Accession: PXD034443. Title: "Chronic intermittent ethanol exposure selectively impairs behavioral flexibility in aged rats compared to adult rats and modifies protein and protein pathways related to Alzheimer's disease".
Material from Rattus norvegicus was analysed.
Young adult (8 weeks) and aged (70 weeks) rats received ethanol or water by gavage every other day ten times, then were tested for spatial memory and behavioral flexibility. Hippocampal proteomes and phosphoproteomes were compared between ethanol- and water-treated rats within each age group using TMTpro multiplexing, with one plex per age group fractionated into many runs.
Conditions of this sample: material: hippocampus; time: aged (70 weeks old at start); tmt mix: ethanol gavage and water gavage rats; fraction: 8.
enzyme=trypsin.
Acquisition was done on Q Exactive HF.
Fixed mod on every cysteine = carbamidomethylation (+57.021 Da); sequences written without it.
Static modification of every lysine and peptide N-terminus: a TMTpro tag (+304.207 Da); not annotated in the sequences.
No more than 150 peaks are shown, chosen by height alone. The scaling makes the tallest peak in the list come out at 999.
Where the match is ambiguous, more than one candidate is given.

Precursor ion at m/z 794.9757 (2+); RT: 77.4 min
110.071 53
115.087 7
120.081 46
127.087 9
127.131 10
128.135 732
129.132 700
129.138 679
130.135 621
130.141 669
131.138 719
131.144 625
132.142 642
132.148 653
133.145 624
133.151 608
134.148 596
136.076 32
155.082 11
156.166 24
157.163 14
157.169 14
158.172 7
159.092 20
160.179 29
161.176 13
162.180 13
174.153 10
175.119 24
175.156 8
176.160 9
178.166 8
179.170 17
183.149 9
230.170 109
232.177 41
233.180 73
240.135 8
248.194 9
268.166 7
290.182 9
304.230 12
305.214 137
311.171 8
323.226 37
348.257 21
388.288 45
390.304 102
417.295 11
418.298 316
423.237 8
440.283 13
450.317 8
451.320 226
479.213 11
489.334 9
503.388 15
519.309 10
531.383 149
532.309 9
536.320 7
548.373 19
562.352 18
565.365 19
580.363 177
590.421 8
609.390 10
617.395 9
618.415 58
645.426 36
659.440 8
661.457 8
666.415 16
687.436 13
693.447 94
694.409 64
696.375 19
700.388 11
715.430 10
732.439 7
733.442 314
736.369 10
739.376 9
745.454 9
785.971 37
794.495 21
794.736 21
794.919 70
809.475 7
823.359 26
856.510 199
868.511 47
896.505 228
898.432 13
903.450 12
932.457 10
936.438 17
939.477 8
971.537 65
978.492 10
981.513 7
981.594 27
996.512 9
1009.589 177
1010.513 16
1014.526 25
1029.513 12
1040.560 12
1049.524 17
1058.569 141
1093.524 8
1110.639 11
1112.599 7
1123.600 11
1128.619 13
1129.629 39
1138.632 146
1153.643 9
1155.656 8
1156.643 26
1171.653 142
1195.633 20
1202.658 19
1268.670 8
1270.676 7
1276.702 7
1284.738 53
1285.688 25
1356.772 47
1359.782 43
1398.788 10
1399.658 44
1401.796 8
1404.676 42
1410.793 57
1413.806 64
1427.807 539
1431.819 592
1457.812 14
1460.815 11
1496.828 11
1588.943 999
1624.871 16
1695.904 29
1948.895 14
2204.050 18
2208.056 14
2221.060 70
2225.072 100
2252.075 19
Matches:
* LLSDYIEK (secure, 99%)
Mods: only the fixed ones
Precursor mass error: -0.0 ppm
Intensity explained: 78%
Cleavages seen: 7 of 7
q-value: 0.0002
Residues the ladder does not order: none
Annotated peaks: 451.320 is y_1 +K, 580.363 is y_2 +E, 693.447 is y_3 +I, 856.510 is y_4 +Y, 971.537 is y_5 +D, 1058.569 is y_6 +S, 1171.653 is y_7 +L, 418.298 is b_1 +L, 531.383 is b_2 +L, 618.415 is b_3 +S, 733.442 is b_4 +D, 896.505 is b_5 +Y, 1009.589 is b_6 +I, 1138.632 is b_7 +E, 562.352 is y_2-H2O, 1040.560 is y_6-H2O, 1153.643 is y_7-H2O, 715.430 is b_4-H2O, 390.304 is a_1, 503.388 is a_2, 590.421 is a_3, 868.511 is a_5, 981.594 is a_6, 1110.639 is a_7, 785.971 is p-H2O 2+, 1588.943 is p, 479.213 is internal LSDY, 136.076 is immonium Y, 305.214 is tag ion, 127.131 is reporter ion, 128.135 is reporter ion, 129.132 is reporter ion, 129.138 is reporter ion, 130.135 is reporter ion, 130.141 is reporter ion, 131.138 is reporter ion, 131.144 is reporter ion, 132.142 is reporter ion, 132.148 is reporter ion, 133.145 is reporter ion, 133.151 is reporter ion, 134.148 is reporter ion